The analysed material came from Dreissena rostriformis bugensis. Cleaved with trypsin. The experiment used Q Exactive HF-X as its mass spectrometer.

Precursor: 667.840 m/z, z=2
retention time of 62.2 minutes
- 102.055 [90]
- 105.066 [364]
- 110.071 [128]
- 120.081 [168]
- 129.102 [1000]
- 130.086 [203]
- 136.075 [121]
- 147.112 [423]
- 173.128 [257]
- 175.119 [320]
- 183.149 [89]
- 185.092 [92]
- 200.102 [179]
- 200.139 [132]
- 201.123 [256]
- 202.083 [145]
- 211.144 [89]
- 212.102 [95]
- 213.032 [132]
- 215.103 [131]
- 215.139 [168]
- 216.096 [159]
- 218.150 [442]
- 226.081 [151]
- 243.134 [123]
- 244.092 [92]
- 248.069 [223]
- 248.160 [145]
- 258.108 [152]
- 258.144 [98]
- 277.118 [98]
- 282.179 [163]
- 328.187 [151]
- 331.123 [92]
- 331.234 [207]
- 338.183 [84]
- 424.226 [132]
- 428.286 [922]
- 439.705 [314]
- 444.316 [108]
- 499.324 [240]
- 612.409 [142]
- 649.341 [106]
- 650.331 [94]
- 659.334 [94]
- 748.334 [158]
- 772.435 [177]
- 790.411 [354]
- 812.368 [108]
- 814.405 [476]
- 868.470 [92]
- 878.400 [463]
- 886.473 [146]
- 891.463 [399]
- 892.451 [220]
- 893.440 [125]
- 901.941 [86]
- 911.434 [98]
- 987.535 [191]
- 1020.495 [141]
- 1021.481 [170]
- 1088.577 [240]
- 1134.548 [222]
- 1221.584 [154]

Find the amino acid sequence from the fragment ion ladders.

The neutral mass is 1333.665 Da for the 2+ precursor at m/z 667.840.

From a start of water plus a proton (19.018), the y ions read from the C-terminal end:
y1 147.112: +128.094 = K
y2 218.150: +71.038 = A
y3 331.234: +113.084 = L/I
y4 444.316: +113.082 = L/I
y 790.411: +346.095 = tentatively C(+57.02) + W, order unknown
y 891.463: +101.052 = T
y 1020.495: +129.032 = E
y 1134.548: +114.053 = N
y 1221.584: +87.036 = S
Step from the final y ion to the whole peptide (MH+): 113.09 = L/I

These singly charged ions give only part of the sequence: LSNET<gap 346.095>LLAK. Any L could be I.

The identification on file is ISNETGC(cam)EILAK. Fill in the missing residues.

GC(cam)E accounts for the 346.095 gap (calc. 346.095).
Whole peptide: calculated 1333.655 Da, measured 1333.665.

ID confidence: 90%
Matched peaks:
y1-H2O	129.102
y2	218.150
y1	147.112
y8	891.463
y7	790.411
a2	173.128
b2	201.123
y10	1134.548
y3	331.234
y1-NH3	130.086
y11	1221.584
y9	1020.495
y2-H2O	200.139
y4	444.316
internal SNE	331.123
imm. E	102.055